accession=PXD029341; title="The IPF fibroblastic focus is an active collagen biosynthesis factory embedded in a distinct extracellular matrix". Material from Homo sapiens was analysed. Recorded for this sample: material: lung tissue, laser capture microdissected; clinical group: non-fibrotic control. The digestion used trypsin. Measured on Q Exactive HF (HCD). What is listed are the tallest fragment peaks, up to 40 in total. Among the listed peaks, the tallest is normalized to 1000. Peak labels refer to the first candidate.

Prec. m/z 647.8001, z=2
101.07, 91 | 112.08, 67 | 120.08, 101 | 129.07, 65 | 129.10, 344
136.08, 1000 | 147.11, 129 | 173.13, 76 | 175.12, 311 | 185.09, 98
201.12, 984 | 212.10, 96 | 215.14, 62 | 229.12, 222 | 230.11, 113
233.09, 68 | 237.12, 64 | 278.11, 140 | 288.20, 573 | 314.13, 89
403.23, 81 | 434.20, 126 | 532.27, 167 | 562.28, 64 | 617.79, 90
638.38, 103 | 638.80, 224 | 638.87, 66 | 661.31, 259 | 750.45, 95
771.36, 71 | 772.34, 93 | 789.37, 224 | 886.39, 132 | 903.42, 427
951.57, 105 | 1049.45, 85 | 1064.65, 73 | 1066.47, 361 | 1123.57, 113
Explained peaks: 101.07 = imm. Q; 136.08 = imm. Y; 175.12 = y1+; 201.12 = a2+; 229.12 = b2+; 278.11 = internal YN; 288.20 = y2+; 403.23 = y3+; 532.27 = y4+; 661.31 = y5+; 771.36 = y6-H2O+; 772.34 = y6-NH3+; 789.37 = y6+; 886.39 = y7-NH3+; 903.42 = y7+; 1049.45 = y8-NH3+; 1066.47 = y8+
Proposed sequence: DIYNQEEDLR, probability 99%
PTMs: none
Molecular formula: C54H83N15O22
Calculated monoisotopic mass: 1293.5837 Da
Explained intensity: 68%
Bonds covered: 8 of 9
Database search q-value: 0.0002
Protein: HLA class II histocompatibility antigen, DR beta 5 chain (HLA-DRB5, Q30154)
Organism: Homo sapiens
Precursor neutral mass: 1293.586 Da